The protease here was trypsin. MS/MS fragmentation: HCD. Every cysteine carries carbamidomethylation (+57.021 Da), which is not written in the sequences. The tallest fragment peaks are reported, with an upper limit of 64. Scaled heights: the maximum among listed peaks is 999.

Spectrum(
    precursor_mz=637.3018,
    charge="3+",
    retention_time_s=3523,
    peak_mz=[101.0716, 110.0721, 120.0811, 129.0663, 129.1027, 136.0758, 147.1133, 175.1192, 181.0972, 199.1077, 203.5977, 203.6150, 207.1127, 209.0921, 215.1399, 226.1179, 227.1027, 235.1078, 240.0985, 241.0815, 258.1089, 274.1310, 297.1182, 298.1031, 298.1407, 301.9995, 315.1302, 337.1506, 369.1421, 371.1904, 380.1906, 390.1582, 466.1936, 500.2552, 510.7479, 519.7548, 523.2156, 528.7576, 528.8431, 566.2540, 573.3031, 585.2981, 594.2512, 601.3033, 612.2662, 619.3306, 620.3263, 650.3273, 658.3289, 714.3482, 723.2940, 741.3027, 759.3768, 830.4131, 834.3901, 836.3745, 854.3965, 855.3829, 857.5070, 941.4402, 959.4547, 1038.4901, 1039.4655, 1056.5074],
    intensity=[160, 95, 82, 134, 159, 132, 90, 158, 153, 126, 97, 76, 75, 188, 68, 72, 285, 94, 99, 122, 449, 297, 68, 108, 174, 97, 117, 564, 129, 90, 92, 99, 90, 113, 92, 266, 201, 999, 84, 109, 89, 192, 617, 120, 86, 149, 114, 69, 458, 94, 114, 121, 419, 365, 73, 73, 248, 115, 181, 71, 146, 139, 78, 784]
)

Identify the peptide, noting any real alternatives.
EPQEGAELPEATGTTSHR
How sure: very strong, 99%

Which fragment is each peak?
101.0716 [Imm-Q], 110.0721 [Imm-H], 129.0663 [internal-GA], 175.1192 [y_1+], 199.1077 [a_2+], 209.0921 [b_2-H2O+], 226.1179 [internal-PQ], 227.1027 [b_2+], 240.0985 [internal-QE-H2O], 258.1089 [internal-QE], 297.1182 [internal-QEG-H2O], 298.1407 [internal-PEA], 315.1302 [internal-QEG], 337.1506 [b_3-H2O+], 371.1904 [y_7-H2O++], 380.1906 [y_7++], 466.1936 [b_4-H2O+], 500.2552 [y_4+], 519.7548 [y_10-H2O++], 523.2156 [b_5-H2O+], 528.7576 [y_10++], 585.2981 [y_11++], 594.2512 [b_6-H2O+], 601.3033 [y_5+], 612.2662 [b_6+], 658.3289 [y_6+], 723.2940 [b_7-H2O+], 741.3027 [b_7+], 759.3768 [y_7+], 830.4131 [y_8+], 836.3745 [b_8-H2O+], 854.3965 [b_8+], 941.4402 [y_9-H2O+], 959.4547 [y_9+], 1038.4901 [y_10-H2O+], 1039.4655 [y_10-NH3+], 1056.5074 [y_10+]

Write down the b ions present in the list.
b2, b6, b7 and b8.

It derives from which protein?
Isoform 2 of Sarcalumenin (SRL, Q86TD4-1), residues 419 to 436.

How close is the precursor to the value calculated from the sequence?
Theoretical m/z 637.3011; mass error +1.2 ppm.

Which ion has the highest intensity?
m/z 528.7576 is due to y_10++, that is, the last 10 residues (PEATGTTSHR), charge 2+.